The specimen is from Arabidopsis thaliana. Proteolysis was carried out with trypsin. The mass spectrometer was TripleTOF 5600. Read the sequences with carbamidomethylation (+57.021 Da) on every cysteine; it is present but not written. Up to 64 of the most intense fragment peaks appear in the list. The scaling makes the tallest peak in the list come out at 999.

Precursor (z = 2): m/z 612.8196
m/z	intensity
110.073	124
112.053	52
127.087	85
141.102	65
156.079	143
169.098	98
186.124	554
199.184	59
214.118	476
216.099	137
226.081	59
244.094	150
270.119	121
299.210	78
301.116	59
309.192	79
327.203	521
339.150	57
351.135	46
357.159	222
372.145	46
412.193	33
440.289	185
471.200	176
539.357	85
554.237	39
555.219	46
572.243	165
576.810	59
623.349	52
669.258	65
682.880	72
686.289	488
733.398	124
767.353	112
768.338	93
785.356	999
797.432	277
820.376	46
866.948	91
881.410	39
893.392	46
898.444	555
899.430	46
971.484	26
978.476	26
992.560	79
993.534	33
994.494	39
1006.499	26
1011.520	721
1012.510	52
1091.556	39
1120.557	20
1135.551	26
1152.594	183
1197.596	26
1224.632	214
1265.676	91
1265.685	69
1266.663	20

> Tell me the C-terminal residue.
It is histidine (H).

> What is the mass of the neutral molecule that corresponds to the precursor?
(m/z − 1.00728) × 2 = 1223.625 Da.

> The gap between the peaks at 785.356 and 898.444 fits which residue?
The two peaks differ by 113.088; this matches leucine or isoleucine (L/I), residue mass 113.084.

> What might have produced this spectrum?
NVLIVNTNSGGH
Estimated confidence: almost certain, 99%

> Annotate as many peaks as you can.
785.36: y8, 1011.52: y10, 898.44: y9, 186.12: a2, 327.20: b3, 686.29: y7, 214.12: b2, 1224.63: p, 440.29: b4, 471.20: y5, 572.24: y6, 156.08: y1, 216.10: NT internal, 110.07: imm H, 270.12: y3, 767.35: y8-H2O, 768.34: y8-NH3, 539.36: b5, 309.19: b3-H2O, 299.21: a3, 669.26: y7-NH3, 555.22: y6-NH3, 554.24: y6-H2O, 881.41: y9-NH3, 994.49: y10-NH3

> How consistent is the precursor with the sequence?
Against the calculated m/z of 612.8202, the error is -1.0 ppm.

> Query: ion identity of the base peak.
The annotation at m/z 785.356 is y8, which stands for the last 8 residues (VNTNSGGH), charge 1+.